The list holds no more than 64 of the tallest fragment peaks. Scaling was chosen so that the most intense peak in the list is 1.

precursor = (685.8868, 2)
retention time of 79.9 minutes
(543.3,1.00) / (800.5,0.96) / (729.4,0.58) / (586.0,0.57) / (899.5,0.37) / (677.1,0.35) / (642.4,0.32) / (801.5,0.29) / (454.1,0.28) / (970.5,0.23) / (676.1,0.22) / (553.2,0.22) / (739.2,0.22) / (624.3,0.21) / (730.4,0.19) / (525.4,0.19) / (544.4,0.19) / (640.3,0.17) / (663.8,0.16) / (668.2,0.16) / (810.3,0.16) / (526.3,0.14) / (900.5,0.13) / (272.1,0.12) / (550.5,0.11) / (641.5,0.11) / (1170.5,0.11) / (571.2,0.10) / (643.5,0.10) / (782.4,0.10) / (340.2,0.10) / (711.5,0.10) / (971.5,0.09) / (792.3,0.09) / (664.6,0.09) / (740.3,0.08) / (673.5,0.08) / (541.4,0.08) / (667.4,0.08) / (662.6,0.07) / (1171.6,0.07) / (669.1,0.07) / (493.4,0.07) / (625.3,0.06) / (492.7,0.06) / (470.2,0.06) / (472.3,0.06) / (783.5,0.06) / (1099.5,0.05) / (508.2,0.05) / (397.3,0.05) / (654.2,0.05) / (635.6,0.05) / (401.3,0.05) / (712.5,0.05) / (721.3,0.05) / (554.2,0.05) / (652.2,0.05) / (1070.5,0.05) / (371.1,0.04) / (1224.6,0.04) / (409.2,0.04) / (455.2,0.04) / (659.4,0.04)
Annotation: y_5 (543.3) | y_8 (800.5) | y_7 (729.4) | y_12++ (586.0) | y_9 (899.5) | prec-H2O++ (677.1) | y_6 or b_7 (642.4) | y_8 isotope (801.5) | b_5-H2O (454.1) | y_10 (970.5) | b_6-H2O (553.2) | b_7-H2O or y_6-H2O (624.3) | y_7 isotope (730.4) | y_5 isotope (544.4) | y_9 isotope (900.5) | b_3 (272.1) | y_11++ (550.5) | y_12 (1170.5) | b_6 (571.2) | y_8-H2O (782.4) | y_7-H2O or b_8-H2O (711.5) | y_10 isotope (971.5) | y_11-H2O++ (541.4) | y_12 isotope (1171.6) | b_5 (472.3) | y_11 (1099.5) | b_4 (401.3) | b_13 (1224.6)
Best candidate: TVAEAVASVPNKGK
Assignment confidence: very strong
PTMs: none
Monoisotopic mass: 1369.7565 Da
Share of listed intensity explained: 68%
Bond coverage: 8 of 13
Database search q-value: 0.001
Precursor neutral mass: 1369.759 Da

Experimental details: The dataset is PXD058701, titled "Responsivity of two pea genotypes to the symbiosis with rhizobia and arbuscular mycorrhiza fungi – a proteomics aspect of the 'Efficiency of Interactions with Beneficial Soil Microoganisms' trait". Species sampled: Lathyrus oleraceus. Conditions of this sample: strain: k-8274 (cv. Vendevil, highly responsive); material: root; treatment: Rhizobium leguminosarum bv. viciae RCAM 1026 + arbuscular mycorrhizal fungi; time: 4 weeks growth; medium: non-sterile soil. Proteins were subjected to digestion with trypsin. The measurements used LTQ Orbitrap as the mass spectrometer and CID for fragmentation. MS2 resolution: low (0.5 m/z tolerance).